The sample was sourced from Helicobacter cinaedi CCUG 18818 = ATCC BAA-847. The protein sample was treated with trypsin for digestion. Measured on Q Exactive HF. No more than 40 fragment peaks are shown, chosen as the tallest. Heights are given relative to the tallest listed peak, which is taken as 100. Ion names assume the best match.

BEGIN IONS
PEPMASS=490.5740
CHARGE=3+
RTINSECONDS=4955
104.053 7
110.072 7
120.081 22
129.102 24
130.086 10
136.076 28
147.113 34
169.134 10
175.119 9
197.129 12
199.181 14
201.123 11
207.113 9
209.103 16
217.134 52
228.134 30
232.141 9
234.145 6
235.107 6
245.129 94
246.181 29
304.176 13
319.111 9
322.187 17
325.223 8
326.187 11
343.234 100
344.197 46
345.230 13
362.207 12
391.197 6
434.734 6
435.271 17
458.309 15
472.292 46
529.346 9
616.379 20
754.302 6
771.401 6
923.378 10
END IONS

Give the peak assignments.
175.119 -> y1 +R; 232.141 -> y2 +G; 458.309 -> y4 +LL; 529.346 -> y5 +A; 616.379 -> y6 +S; 235.107 -> b2 +YA; 207.113 -> a2; 104.053 -> M immonium; 136.076 -> Y immonium

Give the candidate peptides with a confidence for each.
YAQSGSEMSALLGR
Posterior probability: 99%
Other contenders: none

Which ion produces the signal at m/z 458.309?
mz=458.309; ion=y4; description=the last 4 residues (LLGR), charge 1+

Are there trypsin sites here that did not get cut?
No, none.